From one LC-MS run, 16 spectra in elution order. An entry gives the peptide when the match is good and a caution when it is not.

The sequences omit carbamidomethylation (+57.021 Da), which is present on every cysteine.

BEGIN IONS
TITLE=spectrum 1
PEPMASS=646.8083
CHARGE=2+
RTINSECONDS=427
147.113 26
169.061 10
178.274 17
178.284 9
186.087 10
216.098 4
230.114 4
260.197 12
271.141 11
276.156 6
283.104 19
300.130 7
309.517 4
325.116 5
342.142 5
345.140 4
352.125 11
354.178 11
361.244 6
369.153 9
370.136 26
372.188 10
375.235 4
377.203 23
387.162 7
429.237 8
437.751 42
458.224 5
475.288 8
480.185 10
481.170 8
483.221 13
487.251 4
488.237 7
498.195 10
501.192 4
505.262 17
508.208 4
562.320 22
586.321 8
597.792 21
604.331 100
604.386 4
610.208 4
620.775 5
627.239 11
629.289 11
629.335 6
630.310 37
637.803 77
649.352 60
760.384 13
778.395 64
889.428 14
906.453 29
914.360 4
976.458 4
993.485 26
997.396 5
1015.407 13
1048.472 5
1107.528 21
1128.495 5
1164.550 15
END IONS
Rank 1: QGNSQESSNTIK
Estimated probability: 99%
Elemental formula: C50H85N17O23; Monoisotopic mass: 1291.6004 Da; Precursor error: +1.3 ppm; Cleavages seen: 11 of 11
Matched peaks:
147.113 → y1
260.197 → y2
361.244 → y3
475.288 → y4
562.320 → y5
649.352 → y6
778.395 → y7
906.453 → y8
993.485 → y9
1107.528 → y10
1164.550 → y11
186.087 → b2
300.130 → b3
387.162 → b4
760.384 → y7-H2O
889.428 → y8-NH3
976.458 → y9-NH3
488.237 → y9-H2O++
169.061 → b2-NH3
283.104 → b3-NH3
369.153 → b4-H2O
370.136 → b4-NH3
498.195 → b5-NH3
627.239 → b6-NH3
914.360 → b9-H2O
1015.407 → b10-H2O
1128.495 → b11-H2O
637.803 → p-H2O++
216.098 → SQ internal
345.140 → SQE internal

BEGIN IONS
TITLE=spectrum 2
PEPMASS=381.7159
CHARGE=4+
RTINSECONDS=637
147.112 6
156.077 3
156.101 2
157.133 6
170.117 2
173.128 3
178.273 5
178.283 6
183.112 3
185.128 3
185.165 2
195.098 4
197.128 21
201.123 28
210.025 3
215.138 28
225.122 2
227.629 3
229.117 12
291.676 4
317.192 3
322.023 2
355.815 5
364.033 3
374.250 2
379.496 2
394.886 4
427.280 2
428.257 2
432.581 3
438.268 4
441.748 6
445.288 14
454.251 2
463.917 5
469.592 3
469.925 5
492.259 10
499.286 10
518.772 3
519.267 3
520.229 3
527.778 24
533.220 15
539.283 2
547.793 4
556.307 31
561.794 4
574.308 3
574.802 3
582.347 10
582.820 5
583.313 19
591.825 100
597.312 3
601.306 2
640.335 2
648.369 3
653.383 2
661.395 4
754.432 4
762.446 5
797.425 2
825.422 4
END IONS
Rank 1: VEIANSRTAHARAK
Estimated probability: 99%
Elemental formula: C63H110N24O20; Monoisotopic mass: 1522.8328 Da; Precursor error: +1.1 ppm; Cleavages seen: 10 of 13
Matched peaks:
147.112 → y1
374.250 → y3
445.288 → y4
582.347 → y5
291.676 → y5++
653.383 → y6
754.432 → y7
499.286 → y9++
556.307 → y10++
591.825 → y11++
394.886 → y11+++
648.369 → y12++
432.581 → y12+++
229.117 → b2
427.280 → y4-H2O
428.257 → y4-NH3
547.793 → y10-NH3++
582.820 → y11-H2O++
583.313 → y11-NH3++
201.123 → a2
157.133 → IA-CO internal
185.128 → IA internal

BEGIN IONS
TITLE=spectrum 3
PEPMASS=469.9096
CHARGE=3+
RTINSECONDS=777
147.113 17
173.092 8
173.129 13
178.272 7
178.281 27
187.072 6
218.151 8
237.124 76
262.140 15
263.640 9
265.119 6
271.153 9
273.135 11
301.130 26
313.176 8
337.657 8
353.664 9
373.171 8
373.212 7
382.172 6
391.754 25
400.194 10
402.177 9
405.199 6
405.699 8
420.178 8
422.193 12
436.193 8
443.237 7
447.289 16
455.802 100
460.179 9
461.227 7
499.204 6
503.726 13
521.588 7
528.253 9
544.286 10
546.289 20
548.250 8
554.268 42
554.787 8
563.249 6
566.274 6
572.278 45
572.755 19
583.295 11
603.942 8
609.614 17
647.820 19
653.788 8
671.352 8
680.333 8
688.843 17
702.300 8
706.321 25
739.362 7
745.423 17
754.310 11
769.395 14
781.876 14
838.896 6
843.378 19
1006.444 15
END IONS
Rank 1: LGEAEYPHHRAK
Estimated probability: 90%
Elemental formula: C62H94N20O18; Monoisotopic mass: 1406.7055 Da; Precursor error: +1.0 ppm; Cleavages seen: 5 of 11
Matched peaks:
147.113 → y1
218.151 → y2
745.423 → y6
373.212 → y6++
554.787 → y9++
647.820 → y11++

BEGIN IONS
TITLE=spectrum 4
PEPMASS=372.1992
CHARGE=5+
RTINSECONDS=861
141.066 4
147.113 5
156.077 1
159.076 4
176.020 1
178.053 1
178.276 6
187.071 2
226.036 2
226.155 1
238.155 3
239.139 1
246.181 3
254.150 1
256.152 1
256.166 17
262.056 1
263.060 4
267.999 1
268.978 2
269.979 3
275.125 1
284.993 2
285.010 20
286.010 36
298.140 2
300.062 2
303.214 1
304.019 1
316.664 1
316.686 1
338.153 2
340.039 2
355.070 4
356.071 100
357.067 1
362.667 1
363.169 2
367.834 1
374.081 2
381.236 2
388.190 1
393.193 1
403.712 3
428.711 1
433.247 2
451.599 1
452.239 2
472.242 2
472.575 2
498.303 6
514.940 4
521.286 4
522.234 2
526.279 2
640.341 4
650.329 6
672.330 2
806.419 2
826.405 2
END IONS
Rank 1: KGEPEREKPGVESMRK
Estimated probability: 90%
Elemental formula: C77H133N25O26S; Monoisotopic mass: 1855.9574 Da; Precursor error: +1.2 ppm; Cleavages seen: 8 of 15
Matched peaks:
147.113 → y1
303.214 → y2
521.286 → y4
650.329 → y5
806.419 → y7
403.712 → y7++
452.239 → y8++
514.940 → y13+++
826.405 → b7
526.279 → b9++
316.664 → y5-H2O++
298.140 → b3-NH3

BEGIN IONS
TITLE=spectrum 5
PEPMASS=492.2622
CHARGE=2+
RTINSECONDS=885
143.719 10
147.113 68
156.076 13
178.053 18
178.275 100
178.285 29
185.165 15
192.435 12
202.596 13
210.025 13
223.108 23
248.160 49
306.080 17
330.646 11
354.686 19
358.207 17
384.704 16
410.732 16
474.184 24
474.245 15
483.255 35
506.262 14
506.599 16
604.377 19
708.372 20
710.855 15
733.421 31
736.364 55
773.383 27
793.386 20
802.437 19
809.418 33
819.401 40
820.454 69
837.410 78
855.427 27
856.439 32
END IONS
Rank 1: YSERSLTK
Estimated probability: 98%
Elemental formula: C42H70N12O15; Monoisotopic mass: 982.5084 Da; Precursor error: +1.5 ppm; Cleavages seen: 5 of 7
Matched peaks:
147.113 → y1
248.160 → y2
604.377 → y5
733.421 → y6
820.454 → y7
410.732 → y7++
736.364 → b6
837.410 → b7
358.207 → y6-H2O++
802.437 → y7-H2O
819.401 → b7-H2O
223.108 → a2
708.372 → a6
809.418 → a7
483.255 → p-H2O++

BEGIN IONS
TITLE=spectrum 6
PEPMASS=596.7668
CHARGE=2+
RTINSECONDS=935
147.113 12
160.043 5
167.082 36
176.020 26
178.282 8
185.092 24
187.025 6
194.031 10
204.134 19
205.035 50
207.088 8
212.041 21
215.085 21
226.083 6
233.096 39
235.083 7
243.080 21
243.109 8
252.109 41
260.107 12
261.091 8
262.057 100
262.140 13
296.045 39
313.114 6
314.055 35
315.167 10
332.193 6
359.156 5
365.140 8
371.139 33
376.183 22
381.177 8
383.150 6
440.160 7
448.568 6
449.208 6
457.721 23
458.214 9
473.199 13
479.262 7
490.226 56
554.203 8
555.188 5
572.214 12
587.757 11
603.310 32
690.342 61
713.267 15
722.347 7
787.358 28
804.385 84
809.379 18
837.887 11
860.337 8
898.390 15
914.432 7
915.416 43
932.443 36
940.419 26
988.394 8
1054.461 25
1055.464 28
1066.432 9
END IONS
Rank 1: EMQNSLNNDK
Estimated probability: 99%
Elemental formula: C46H77N15O20S; Monoisotopic mass: 1191.5190 Da; Precursor error: +0.0 ppm; Cleavages seen: 8 of 9
Matched peaks:
147.113 → y1
262.140 → y2
376.183 → y3
490.226 → y4
603.310 → y5
690.342 → y6
804.385 → y7
932.443 → y8
261.091 → b2
359.156 → y3-NH3
473.199 → y4-NH3
787.358 → y7-NH3
914.432 → y8-H2O
915.416 → y8-NH3
457.721 → y8-H2O++
458.214 → y8-NH3++
243.080 → b2-H2O
371.139 → b3-H2O
572.214 → b5-H2O
233.096 → a2
587.757 → p-H2O++
243.109 → QN internal
260.107 → MQ internal
315.167 → NSL internal

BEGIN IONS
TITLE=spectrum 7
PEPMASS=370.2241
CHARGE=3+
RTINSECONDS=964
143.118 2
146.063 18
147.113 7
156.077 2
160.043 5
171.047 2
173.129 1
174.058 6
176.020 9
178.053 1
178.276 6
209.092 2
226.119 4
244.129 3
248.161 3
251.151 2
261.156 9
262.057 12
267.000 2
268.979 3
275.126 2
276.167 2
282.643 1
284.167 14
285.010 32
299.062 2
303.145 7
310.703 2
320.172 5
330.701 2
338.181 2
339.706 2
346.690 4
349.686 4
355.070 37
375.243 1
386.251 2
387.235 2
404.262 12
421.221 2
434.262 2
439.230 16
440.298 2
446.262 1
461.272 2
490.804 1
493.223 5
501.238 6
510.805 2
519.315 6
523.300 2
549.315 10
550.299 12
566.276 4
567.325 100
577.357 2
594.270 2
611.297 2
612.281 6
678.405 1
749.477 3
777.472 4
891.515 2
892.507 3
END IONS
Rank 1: AGLIRHTVNK
Estimated probability: 90%
Elemental formula: C48H85N17O13; Monoisotopic mass: 1107.6513 Da; Precursor error: -0.7 ppm; Cleavages seen: 6 of 9
Matched peaks:
147.113 → y1
261.156 → y2
461.272 → y4
434.262 → y7++
490.804 → y8++
519.315 → y9++
244.129 → y2-NH3
510.805 → y9-NH3++

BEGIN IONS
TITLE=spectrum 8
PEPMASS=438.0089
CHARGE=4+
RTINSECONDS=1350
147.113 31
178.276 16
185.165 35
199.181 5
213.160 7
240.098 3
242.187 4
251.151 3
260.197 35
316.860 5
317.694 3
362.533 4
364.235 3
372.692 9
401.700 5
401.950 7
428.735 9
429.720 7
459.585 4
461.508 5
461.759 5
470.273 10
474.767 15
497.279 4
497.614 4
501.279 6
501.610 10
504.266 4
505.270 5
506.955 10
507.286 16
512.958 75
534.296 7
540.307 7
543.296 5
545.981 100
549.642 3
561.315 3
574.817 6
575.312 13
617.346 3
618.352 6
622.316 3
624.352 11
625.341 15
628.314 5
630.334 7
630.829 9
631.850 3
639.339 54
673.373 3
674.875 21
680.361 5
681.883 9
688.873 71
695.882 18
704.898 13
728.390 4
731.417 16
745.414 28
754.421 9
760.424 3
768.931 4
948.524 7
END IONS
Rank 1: IVQHRLLSRQEELK
Estimated probability: 90%
Elemental formula: C76H133N25O22; Monoisotopic mass: 1748.0057 Da; Precursor error: +0.5 ppm; Cleavages seen: 6 of 13
Matched peaks:
147.113 → y1
260.197 → y2
704.898 → y11++
470.273 → y11+++
768.931 → y12++
512.958 → y12+++
545.981 → y13+++
213.160 → b2
317.694 → b5++
745.414 → b12++
497.279 → b12+++
242.187 → y2-H2O
760.424 → y12-NH3++
617.346 → b5-NH3
185.165 → a2
497.614 → b12+++ 13C

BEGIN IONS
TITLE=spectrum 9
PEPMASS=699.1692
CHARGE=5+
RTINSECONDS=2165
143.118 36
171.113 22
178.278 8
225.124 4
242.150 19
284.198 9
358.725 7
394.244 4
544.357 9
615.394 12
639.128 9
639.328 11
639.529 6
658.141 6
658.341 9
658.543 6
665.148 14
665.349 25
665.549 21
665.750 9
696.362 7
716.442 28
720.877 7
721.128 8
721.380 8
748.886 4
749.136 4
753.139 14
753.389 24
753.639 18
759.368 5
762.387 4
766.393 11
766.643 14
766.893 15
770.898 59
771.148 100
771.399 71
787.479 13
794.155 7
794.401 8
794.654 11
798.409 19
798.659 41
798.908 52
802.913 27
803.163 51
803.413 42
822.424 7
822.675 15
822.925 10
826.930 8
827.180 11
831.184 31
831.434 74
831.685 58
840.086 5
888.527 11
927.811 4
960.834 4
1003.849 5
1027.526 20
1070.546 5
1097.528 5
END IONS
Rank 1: AVLQAEVQHLRQDNMRLQEESQTATAQLRK
Estimated probability: 90%
Elemental formula: C145H247N49O49S; Monoisotopic mass: 3490.8063 Da; Precursor error: +1.0 ppm; Cleavages seen: 11 of 29
Matched peaks:
544.357 → y4
615.394 → y5
716.442 → y6
358.725 → y6++
787.479 → y7
394.244 → y7++
888.527 → y8
927.811 → y23+++
960.834 → y24+++
1003.849 → y25+++
1027.526 → y26+++
665.148 → y28^5
171.113 → b2
284.198 → b3
143.118 → a2
665.349 → y28^5 13C
665.549 → y28^5 13C2
665.750 → y28^5 13C3

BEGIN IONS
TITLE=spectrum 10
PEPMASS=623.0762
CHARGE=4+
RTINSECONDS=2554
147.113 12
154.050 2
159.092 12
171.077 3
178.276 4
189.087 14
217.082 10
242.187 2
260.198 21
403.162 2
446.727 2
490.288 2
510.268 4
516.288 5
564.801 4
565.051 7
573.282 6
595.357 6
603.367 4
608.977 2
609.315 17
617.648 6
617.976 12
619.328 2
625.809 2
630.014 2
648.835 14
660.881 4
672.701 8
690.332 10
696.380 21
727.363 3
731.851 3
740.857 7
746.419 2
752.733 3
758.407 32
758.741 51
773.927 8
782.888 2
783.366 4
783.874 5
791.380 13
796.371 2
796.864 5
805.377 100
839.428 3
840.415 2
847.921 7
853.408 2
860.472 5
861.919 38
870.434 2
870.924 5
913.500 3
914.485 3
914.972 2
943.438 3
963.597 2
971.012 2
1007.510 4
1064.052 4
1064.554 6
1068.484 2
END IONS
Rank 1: SEWAQRANPEDLEFIRSTVLK
Estimated probability: 99%
Elemental formula: C110H173N31O35; Monoisotopic mass: 2488.2710 Da; Precursor error: +1.9 ppm; Cleavages seen: 10 of 20
Matched peaks:
147.113 → y1
260.198 → y2
963.597 → y8
603.367 → y10++
660.881 → y11++
773.927 → y13++
516.288 → y13+++
630.014 → y16+++
672.701 → y17+++
696.380 → y18+++
758.407 → y19+++
217.082 → b2
403.162 → b3
943.438 → b8
242.187 → y2-H2O
189.087 → a2
159.092 → imm W
758.741 → y19+++ 13C

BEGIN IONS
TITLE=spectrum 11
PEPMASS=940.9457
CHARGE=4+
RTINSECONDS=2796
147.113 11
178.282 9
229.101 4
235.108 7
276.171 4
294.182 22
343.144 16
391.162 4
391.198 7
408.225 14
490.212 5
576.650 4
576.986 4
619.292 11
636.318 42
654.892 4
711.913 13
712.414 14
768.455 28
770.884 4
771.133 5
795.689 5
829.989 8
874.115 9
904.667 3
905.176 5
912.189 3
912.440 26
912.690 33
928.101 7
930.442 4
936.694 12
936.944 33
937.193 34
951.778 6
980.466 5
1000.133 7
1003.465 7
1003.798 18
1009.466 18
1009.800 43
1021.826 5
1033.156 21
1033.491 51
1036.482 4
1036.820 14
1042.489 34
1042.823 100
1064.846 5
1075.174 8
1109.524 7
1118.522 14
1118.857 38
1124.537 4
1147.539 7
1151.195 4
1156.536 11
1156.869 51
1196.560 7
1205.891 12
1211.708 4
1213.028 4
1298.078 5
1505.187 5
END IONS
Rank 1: DFQYEAMQERREAENMAQRGIGVAASSVPMNFK
Estimated probability: 60%
Matched peaks:
147.113 → y1
294.182 → y2
408.225 → y3
636.318 → y5
912.189 → y32++++
391.162 → b3
1009.466 → b27+++
1042.489 → b28+++
1118.522 → b30+++
1156.536 → b31+++
276.171 → y2-H2O
391.198 → y3-NH3
619.292 → y5-NH3
1505.187 → b27-NH3++
235.108 → a2
936.694 → p-NH3++++
343.144 → PMN internal
490.212 → PMNF internal
936.944 → p-NH3++++ 13C
937.193 → p-NH3++++ 13C2
1009.800 → b27+++ 13C
1042.823 → b28+++ 13C
1118.857 → b30+++ 13C

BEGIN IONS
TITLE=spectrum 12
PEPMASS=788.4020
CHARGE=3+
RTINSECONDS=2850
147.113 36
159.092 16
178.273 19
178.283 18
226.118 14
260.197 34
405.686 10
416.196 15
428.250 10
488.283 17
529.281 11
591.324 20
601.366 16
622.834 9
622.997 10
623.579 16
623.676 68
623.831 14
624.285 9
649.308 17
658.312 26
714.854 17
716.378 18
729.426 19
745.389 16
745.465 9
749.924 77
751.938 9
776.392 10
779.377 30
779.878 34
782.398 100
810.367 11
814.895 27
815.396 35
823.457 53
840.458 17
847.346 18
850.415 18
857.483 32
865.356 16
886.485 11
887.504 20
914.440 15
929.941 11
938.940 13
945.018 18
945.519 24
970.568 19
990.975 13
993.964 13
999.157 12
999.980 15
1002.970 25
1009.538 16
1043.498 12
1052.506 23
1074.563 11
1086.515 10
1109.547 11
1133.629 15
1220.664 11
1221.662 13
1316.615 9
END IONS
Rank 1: ESEEDKFPVCIREAVSQVLK
Estimated probability: 99%
Elemental formula: C102H167N27O35S; Monoisotopic mass: 2362.1839 Da; Precursor error: +0.1 ppm; Cleavages seen: 12 of 19
Matched peaks:
147.113 → y1
260.197 → y2
749.924 → y13++
823.457 → y14++
887.504 → y15++
945.018 → y16++
1009.538 → y17++
716.378 → y18+++
745.389 → y19+++
865.356 → b7
810.367 → b13++
938.940 → b16++
1002.970 → b17++
1052.506 → b18++
428.250 → y8-H2O++
847.346 → b7-H2O
929.941 → b16-H2O++
993.964 → b17-H2O++
1043.498 → b18-H2O++
782.398 → p-H2O+++
945.519 → y16++ 13C
Probable second peptide in the scan: SRDQHWYITQLEAAQTSYIQQINNLK, 4+, precursor 787.90. Ions: y4 488.283, y5 601.366, b5 624.285, y6 729.426, y7 857.483, y8 970.568, b8 1086.515, y9 1133.629, y10 1220.664

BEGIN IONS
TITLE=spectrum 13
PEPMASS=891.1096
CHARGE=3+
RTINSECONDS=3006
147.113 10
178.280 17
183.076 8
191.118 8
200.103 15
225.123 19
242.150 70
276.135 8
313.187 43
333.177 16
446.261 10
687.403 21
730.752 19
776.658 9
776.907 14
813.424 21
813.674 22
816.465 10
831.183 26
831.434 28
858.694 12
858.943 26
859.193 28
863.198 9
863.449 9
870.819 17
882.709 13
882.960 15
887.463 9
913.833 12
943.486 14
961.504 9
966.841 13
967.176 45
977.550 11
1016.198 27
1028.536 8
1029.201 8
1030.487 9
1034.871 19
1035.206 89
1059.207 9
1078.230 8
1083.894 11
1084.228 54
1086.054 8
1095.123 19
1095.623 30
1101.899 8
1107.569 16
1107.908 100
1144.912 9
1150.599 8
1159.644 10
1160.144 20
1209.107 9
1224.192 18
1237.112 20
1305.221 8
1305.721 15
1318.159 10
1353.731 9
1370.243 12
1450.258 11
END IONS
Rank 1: AQSSQDAVSSMNLFDLGGQYLRVGK
Estimated probability: 60%
Matched peaks:
147.113 → y1
977.550 → y9
200.103 → b2
183.076 → b2-NH3

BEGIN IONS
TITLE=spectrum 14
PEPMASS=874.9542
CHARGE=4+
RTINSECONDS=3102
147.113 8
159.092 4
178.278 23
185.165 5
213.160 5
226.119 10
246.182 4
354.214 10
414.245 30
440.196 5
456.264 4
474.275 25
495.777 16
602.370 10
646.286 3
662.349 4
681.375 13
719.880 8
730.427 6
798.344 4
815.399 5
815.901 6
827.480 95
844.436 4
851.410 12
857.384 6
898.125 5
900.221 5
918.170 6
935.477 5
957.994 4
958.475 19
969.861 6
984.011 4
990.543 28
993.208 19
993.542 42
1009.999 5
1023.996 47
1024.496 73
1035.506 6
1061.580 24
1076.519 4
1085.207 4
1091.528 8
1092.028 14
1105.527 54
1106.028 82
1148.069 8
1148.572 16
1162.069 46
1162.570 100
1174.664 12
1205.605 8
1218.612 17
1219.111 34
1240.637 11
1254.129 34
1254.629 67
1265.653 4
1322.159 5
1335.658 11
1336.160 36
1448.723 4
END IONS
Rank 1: [Gln->pyro-Glu]-QAMGTIGYNQRNRIDTLMYLLAYPQKPMVK
Estimated probability: 90%
Elemental formula: C156H250N42O43S3; Monoisotopic mass: 3495.7829 Da; Precursor error: +1.4 ppm; Cleavages seen: 13 of 29
Matched peaks:
147.113 → y1
246.182 → y2
474.275 → y4
602.370 → y5
730.427 → y6
827.480 → y7
414.245 → y7++
990.543 → y8
495.777 → y8++
1061.580 → y9
1174.664 → y10
851.410 → b15++
958.475 → b17++
1023.996 → b18++
1105.527 → b19++
1162.069 → b20++
1218.612 → b21++
1254.129 → b22++
1335.658 → b23++
456.264 → y4-H2O
226.119 → PQ internal
354.214 → PQK internal
681.375 → PQKPMV internal
1024.496 → b18++ 13C
1106.028 → b19++ 13C
1162.570 → b20++ 13C
1219.111 → b21++ 13C
1254.629 → b22++ 13C

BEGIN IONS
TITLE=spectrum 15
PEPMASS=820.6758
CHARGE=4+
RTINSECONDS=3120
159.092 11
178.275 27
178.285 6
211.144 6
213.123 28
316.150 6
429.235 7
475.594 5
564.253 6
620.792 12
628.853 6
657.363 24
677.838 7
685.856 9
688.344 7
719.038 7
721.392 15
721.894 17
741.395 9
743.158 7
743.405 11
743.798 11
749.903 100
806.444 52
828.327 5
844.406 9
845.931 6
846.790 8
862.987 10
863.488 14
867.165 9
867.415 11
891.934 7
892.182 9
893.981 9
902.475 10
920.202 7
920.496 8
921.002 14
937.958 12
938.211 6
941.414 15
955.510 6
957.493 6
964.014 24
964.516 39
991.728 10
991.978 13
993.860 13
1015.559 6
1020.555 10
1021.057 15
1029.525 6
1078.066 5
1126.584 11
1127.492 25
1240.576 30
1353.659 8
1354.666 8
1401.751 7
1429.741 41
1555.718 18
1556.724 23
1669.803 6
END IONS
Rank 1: [Acetyl]-MQSTSNHLWLLSDILGQGATANVFRGRHK
Estimated probability: 90%
Elemental formula: C143H227N45O42S; Monoisotopic mass: 3278.6731 Da; Precursor error: +0.3 ppm; Cleavages seen: 13 of 28
Matched peaks:
628.853 → y11++
657.363 → y12++
721.392 → y13++
749.903 → y14++
806.444 → y15++
862.987 → y16++
920.496 → y17++
964.014 → y18++
1020.555 → y19++
964.516 → y26+++
828.327 → b7
941.414 → b8
1127.492 → b9
564.253 → b9++
1240.576 → b10
620.792 → b10++
1353.659 → b11
1555.718 → b13
741.395 → y14-NH3++
955.510 → y18-NH3++
316.150 → LSD internal
429.235 → LLSD internal
159.092 → imm W
721.894 → y13++ 13C
863.488 → y16++ 13C
921.002 → y17++ 13C
1021.057 → y19++ 13C
1354.666 → b11 13C
1556.724 → b13 13C

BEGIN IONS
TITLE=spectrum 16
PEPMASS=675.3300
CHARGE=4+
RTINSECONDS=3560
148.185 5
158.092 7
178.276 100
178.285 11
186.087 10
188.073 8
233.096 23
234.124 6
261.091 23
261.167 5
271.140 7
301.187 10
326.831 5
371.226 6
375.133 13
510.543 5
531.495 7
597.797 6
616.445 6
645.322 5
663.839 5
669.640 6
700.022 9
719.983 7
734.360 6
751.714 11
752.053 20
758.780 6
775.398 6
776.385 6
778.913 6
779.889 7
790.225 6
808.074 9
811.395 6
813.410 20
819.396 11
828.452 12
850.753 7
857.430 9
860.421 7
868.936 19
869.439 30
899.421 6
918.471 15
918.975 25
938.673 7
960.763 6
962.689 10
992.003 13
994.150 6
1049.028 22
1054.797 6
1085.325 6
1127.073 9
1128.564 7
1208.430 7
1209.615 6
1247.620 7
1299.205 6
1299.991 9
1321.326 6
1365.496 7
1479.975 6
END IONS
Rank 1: MENAGVNFVVSGREQAQIHNTDGPK
Estimated probability: 90%
Elemental formula: C113H180N36O39S; Monoisotopic mass: 2697.2929 Da; Precursor error: -0.7 ppm; Cleavages seen: 9 of 24
Matched peaks:
301.187 → y3
819.396 → y15++
868.936 → y16++
918.471 → y17++
992.003 → y18++
1049.028 → y19++
1127.073 → y21++
751.714 → y21+++
775.398 → y22+++
813.410 → y23+++
261.091 → b2
375.133 → b3
860.421 → y16-NH3++
233.096 → a2
271.140 → GVN internal
752.053 → y21+++ 13C
869.439 → y16++ 13C
918.975 → y17++ 13C

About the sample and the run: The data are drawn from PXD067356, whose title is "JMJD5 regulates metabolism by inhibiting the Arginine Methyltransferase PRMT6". The study's record names Homo sapiens and Mus musculus. Conditions of this sample: genotype: JMJD5 wild type. Enzyme: trypsin. MS/MS on Orbitrap Fusion Lumos, fragmentation by HCD.